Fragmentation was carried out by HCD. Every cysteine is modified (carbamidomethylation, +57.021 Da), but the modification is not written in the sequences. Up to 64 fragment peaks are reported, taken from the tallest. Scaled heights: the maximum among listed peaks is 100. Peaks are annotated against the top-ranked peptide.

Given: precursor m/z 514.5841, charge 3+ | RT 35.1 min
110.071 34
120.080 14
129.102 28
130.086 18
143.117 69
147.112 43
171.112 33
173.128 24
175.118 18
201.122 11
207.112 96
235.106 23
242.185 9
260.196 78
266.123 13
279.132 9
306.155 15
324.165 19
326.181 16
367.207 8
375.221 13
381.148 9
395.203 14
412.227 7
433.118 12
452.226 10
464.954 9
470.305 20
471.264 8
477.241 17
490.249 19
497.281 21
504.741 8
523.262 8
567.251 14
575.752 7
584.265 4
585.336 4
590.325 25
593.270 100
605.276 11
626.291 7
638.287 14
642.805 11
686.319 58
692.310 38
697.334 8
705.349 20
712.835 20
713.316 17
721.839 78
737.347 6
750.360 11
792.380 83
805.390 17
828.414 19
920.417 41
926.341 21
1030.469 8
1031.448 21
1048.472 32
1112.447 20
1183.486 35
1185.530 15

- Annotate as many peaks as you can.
  m/z 147.112: y1 +K
m/z 260.196: y2 +I
m/z 375.221: y3 +D
m/z 490.249: y4 +D
m/z 605.276: y5 +D
m/z 692.310: y6 +S
m/z 805.390: y7 +L
m/z 920.417: y8 +D
m/z 1048.472: y9 +Q
m/z 1185.530: y10 +H
m/z 593.270: y10++
m/z 642.805: y11++ +V
m/z 686.319: y12++ +S
m/z 721.839: y13++ +A
m/z 171.112: b2 +VA
m/z 584.265: b11++
m/z 129.102: y1-H2O
m/z 130.086: y1-NH3
m/z 242.185: y2-H2O
m/z 1030.469: y9-H2O
m/z 1031.448: y9-NH3
m/z 712.835: y13-H2O++
m/z 575.752: b11-NH3++
m/z 143.117: a2
m/z 173.128: internal LS-CO
m/z 201.122: internal LS
m/z 266.123: internal HQ
m/z 306.155: internal SVH-H2O
m/z 324.165: internal SVH
m/z 381.148: internal HQD
m/z 395.203: internal ASVH
m/z 433.118: internal SDDD
m/z 452.226: internal SVHQ
m/z 110.071: immonium H

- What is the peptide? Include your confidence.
  VASVHQDLSDDDIK - 99%